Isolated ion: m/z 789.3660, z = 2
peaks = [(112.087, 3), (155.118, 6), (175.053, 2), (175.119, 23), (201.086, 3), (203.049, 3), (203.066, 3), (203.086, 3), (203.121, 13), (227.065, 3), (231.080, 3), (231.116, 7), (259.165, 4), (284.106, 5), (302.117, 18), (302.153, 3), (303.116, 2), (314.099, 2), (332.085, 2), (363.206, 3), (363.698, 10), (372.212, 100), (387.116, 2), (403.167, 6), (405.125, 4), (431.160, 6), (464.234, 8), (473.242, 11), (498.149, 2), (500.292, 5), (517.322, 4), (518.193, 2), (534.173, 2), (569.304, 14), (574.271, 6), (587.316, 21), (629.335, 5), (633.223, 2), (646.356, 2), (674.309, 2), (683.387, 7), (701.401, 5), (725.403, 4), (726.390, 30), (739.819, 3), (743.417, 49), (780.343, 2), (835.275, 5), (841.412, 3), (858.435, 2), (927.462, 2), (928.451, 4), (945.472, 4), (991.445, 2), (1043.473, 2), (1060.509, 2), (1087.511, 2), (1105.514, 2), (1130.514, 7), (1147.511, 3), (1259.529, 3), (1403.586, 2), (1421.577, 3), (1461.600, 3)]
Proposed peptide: VMAESDSDPESVRR
Chance of being right: 99%
Other contenders: none
Modified residues: none
Formula: C62H104N20O26S
Monoisotopic mass: 1576.7151 Da
Bond coverage: 11 of 13
Neutral mass: 1576.717 Da
Peak identities: 175.119 y_1; 517.322 y_4; 646.356 y_5; 743.417 y_6; 858.435 y_7; 945.472 y_8; 473.242 y_8^2; 1060.509 y_9; 1147.511 y_10; 574.271 y_10^2; 674.309 y_12^2; 739.819 y_13^2; 231.116 b_2; 302.153 b_3; 1403.586 b_13; 500.292 y_4-17; 629.335 y_5-17; 725.403 y_6-18; 726.390 y_6-17; 841.412 y_7-17; 927.462 y_8-18; 928.451 y_8-17; 464.234 y_8-18^2; 1043.473 y_9-17; 1130.514 y_10-17; 1259.529 y_11-17; 1461.600 y_13-17; 203.121 a_2; 201.086 internal AE; 203.066 internal SD; 203.086 internal MA; 405.125 internal SDSD; 569.304 internal PESVR; 112.087 immonium R-17

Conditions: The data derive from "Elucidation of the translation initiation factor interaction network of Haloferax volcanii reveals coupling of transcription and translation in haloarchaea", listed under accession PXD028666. The sample was sourced from Haloferax volcanii. Conditions of this sample: material: cytoplasmic extract, nickel affinity eluate; extract: His6-tag co-affinity isolation, tryptic digest. The peptides result from digestion with trypsin. MS2 spectra: HCD, acquired on LTQ Orbitrap Velos.